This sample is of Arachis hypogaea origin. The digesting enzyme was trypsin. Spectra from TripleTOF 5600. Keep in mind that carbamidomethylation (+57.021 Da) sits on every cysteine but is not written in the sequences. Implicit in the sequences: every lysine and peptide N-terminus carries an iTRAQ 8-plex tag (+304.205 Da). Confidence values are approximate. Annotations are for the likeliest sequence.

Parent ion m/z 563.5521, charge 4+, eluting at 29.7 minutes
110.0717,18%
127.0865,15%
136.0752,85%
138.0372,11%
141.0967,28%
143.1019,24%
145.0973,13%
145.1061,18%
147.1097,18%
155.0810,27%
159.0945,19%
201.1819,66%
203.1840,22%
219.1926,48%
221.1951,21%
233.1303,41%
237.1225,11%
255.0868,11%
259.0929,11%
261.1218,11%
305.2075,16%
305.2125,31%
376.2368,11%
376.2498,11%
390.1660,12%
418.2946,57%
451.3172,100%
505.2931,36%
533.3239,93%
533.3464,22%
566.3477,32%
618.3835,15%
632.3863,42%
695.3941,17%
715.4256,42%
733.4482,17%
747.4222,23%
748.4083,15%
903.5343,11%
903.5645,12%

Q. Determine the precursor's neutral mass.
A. It comes to 2250.179 Da, via (m/z − 1.00728) × 4.

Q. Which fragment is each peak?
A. int(GP-CO) = 127.0865, Y immonium = 136.0752, int(GP) = 155.0810, int(PY-CO) = 233.1303, int(PY) = 261.1218, intact tag = 305.2125, int(PYE) = 390.1660, b1 = 418.2946, y1 = 451.3172, b2 = 533.3239, y2 = 566.3477, b3 = 632.3863, y3 = 695.3941, b4-H2O = 715.4256, b4 = 733.4482, b6 = 903.5343

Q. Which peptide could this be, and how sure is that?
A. LDVTIGPYETYEDK, 0.99